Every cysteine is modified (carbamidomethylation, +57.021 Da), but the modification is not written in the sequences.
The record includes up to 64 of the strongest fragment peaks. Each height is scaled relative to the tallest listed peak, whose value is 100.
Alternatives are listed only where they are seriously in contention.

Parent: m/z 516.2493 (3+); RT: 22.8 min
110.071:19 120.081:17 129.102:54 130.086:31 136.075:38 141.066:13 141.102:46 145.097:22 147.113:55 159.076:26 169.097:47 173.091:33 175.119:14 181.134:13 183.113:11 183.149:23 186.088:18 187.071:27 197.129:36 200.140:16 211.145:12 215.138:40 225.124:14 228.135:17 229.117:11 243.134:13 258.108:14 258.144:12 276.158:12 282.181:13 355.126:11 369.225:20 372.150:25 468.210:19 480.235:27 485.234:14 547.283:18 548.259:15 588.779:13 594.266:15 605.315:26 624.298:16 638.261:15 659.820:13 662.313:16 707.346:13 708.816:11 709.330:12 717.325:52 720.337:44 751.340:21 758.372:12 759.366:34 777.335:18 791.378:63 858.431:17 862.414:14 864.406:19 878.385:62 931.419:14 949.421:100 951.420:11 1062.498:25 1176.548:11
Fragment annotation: [(129.102, "y1-18"), (130.086, "y1-17"), (147.113, "y1"), (229.117, "b2"), (258.108, "N[+0.9840]AA internal"), (372.150, "N[+0.9840]AAN internal"), (468.210, "b5-17"), (485.234, "b5"), (547.283, "y4"), (588.779, "y10^2"), (624.298, "y11^2"), (659.820, "y12^2"), (662.313, "y5"), (708.816, "y13-17^2"), (717.325, "y13^2"), (777.335, "y6"), (878.385, "y7"), (931.419, "y8-18"), (949.421, "y8"), (1062.498, "y9"), (1176.548, "y10")]
Candidate sequences: {"IN[+0.9840]AANIATDDERDK": 0.99}
Mods: deamidation on N2 | Precursor mass error: -0.7 ppm | Matched intensity: 39% | Residues the ladder does not order: E11-D13

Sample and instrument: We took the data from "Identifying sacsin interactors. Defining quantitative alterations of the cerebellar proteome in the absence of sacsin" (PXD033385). Organisms in this study: Homo sapiens and Mus musculus. Experimental condition: strain: C57BL/6; material: cerebellum; genotype: wild type; extract: whole tissue lysate (8 M urea); method: Orbitrap Exploris 480. The digesting enzyme was trypsin. The fragments were produced by HCD.